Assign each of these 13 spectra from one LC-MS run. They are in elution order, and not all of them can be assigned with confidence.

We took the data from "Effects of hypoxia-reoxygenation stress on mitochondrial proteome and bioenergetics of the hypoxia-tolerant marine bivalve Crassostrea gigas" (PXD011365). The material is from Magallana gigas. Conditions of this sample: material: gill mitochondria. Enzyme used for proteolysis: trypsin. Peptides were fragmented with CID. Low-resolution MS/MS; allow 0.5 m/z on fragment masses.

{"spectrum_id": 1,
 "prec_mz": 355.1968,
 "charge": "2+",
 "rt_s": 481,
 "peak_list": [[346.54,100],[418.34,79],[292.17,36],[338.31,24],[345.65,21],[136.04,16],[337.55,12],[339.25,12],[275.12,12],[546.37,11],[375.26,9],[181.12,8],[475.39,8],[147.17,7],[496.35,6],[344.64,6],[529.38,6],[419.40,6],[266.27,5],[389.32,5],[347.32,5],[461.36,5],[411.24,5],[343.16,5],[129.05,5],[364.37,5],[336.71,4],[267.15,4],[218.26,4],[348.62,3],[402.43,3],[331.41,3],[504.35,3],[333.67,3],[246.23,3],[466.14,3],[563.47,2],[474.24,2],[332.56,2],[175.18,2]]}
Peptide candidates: not identified
Precursor neutral mass: 708.379 Da

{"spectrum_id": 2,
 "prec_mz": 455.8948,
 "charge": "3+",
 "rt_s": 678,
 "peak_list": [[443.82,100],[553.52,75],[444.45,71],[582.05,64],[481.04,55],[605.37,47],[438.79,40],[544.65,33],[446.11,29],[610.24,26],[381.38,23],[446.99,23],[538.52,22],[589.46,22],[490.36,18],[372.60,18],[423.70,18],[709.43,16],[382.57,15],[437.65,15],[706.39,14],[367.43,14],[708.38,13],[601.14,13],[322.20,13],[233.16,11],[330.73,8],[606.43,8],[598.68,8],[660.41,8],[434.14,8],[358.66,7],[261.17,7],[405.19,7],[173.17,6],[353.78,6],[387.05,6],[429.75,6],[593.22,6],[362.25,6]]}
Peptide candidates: {"FLRNETDNQTK": "75%"}
Precursor neutral mass: 1364.663 Da
Interpreted peaks: 553.52 is y9^2+ | 605.37 is y5 | 438.79 is b7^2+ | 610.24 is y10^2+ or b10^2+ | 381.38 is b6^2+ | 490.36 is y4 | 706.39 is y6 | 233.16 is a2 | 330.73 is b5^2+ | 606.43 is y5 13C | 660.41 is b5 | 261.17 is b2 | 353.78 is y6^2+ | 429.75 is b7-H2O^2+

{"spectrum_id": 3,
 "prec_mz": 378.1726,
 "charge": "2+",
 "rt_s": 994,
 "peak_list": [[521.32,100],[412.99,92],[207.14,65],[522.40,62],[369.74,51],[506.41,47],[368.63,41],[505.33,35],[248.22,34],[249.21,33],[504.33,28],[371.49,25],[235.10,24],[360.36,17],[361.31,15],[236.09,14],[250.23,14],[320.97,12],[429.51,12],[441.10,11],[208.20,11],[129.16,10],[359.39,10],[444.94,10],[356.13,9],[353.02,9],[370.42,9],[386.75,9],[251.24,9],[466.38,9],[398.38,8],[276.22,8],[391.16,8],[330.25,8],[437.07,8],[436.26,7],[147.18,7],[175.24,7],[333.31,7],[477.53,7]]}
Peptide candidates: unassigned
Precursor neutral mass: 754.331 Da

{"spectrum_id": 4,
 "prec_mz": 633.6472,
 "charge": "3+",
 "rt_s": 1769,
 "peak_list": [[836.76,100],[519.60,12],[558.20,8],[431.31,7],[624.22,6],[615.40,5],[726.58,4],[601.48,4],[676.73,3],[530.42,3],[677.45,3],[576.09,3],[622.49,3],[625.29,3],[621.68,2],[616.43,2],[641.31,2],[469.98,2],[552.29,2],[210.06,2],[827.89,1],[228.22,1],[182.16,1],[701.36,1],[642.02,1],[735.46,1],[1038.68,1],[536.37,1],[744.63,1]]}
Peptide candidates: {"QVPSSGERDVNEAVGQAR": "90%"}
Calculated monoisotopic mass: 1897.9242 Da
Precursor error: -2.3 ppm
Precursor neutral mass: 1897.920 Da
Interpreted peaks: 836.76 is y16^2+ | 519.60 is b10-H2O^2+ | 558.20 is y16^3+ | 431.31 is y4 | 601.48 is y6 | 530.42 is y5

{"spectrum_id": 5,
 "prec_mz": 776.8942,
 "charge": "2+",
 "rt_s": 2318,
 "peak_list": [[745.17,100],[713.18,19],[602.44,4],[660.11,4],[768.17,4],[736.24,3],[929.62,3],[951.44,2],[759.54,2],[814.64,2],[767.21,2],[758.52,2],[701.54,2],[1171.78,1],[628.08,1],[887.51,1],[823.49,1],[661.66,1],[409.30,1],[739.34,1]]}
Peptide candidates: {"SM[Oxidation]M[Oxidation]GGKDLVSGLAVR": "90%"}
Calculated monoisotopic mass: 1551.7749 Da
Precursor error: -0.7 ppm
Precursor neutral mass: 1551.774 Da
Interpreted peaks: 602.44 is y6 | 660.11 is y13^2+ | 768.17 is precursor-H2O^2+ | 929.62 is y9 | 951.44 is b9 | 739.34 is b7

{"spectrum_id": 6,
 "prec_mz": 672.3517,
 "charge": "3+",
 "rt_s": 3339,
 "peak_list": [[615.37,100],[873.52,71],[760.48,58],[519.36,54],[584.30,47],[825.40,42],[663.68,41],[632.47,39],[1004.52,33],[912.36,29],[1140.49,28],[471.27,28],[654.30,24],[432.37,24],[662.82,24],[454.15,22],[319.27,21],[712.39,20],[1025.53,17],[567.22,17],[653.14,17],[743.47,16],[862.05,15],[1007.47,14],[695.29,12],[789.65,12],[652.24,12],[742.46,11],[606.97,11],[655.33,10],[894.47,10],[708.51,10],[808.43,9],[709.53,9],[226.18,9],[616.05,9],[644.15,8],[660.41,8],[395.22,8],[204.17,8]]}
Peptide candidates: unidentified
Precursor neutral mass: 2014.033 Da

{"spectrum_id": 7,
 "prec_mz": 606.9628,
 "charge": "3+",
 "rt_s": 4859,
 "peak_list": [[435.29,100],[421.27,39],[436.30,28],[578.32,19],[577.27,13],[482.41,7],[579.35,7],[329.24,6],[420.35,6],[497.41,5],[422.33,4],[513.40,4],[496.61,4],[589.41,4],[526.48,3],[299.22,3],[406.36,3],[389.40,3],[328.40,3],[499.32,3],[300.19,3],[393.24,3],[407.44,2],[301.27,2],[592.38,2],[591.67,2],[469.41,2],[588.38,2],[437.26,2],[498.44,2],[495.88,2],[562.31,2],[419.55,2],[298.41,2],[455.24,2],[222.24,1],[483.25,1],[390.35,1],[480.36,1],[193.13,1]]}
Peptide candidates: unknown
Precursor neutral mass: 1817.867 Da

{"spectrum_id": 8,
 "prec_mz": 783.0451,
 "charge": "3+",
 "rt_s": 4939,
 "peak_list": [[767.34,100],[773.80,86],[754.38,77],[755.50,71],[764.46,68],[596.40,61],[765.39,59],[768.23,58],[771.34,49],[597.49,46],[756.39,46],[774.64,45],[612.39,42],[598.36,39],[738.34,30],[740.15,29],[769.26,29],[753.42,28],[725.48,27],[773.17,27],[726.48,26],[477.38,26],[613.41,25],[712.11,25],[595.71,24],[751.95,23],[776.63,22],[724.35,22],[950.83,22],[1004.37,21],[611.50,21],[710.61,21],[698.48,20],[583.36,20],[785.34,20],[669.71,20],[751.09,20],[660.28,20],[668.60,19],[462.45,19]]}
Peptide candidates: not identified
Precursor neutral mass: 2346.113 Da

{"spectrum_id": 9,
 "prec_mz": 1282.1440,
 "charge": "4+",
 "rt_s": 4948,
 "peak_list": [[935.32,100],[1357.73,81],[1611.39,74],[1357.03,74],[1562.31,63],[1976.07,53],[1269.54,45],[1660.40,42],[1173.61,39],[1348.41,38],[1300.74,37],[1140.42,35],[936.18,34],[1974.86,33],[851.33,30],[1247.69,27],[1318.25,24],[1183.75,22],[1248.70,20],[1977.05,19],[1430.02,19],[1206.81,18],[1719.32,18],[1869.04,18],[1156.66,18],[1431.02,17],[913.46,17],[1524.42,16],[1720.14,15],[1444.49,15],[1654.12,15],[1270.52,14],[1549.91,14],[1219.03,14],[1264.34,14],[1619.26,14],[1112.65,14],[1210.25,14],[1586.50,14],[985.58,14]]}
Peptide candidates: no confident match
Precursor neutral mass: 5124.547 Da

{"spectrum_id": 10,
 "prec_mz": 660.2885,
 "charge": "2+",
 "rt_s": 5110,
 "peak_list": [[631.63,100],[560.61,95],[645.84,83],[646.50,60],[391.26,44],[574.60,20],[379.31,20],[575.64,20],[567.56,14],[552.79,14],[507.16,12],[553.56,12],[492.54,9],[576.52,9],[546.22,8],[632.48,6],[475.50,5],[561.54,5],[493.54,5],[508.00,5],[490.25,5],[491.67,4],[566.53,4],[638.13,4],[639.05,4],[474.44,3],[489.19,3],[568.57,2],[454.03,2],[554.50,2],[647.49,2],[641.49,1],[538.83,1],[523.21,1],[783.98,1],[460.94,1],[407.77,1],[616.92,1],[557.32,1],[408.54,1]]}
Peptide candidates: no peptide assigned
Precursor neutral mass: 1318.562 Da

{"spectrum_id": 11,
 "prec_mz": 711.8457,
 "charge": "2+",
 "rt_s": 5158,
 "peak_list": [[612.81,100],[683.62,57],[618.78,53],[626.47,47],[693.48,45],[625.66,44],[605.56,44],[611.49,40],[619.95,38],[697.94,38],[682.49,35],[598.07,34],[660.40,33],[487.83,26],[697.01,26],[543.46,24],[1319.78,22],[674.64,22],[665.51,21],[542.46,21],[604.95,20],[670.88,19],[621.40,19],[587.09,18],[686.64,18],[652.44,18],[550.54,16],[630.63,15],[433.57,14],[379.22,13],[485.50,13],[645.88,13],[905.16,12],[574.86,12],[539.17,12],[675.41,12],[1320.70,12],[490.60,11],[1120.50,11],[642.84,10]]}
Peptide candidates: no confident match
Precursor neutral mass: 1421.677 Da

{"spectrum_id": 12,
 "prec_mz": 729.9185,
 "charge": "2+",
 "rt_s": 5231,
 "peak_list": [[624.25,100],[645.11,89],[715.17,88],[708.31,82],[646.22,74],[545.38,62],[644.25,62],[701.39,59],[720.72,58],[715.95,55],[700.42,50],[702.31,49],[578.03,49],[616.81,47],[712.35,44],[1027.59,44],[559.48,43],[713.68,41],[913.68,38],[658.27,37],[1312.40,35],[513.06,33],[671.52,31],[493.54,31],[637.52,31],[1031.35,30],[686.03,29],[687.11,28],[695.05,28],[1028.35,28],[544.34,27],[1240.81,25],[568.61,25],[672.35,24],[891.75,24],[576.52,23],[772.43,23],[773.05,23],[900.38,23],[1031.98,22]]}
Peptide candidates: not identified
Precursor neutral mass: 1457.822 Da

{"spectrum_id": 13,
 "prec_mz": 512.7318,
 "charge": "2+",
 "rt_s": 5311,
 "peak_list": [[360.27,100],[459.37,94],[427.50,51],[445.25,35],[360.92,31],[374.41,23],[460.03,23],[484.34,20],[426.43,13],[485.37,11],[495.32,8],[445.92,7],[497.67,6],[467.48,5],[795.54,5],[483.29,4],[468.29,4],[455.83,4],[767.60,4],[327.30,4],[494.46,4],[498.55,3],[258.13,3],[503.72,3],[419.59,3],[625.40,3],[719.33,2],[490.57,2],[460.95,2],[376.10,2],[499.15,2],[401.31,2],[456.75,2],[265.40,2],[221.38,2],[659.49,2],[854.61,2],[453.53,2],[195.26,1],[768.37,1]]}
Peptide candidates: no confident match
Precursor neutral mass: 1023.449 Da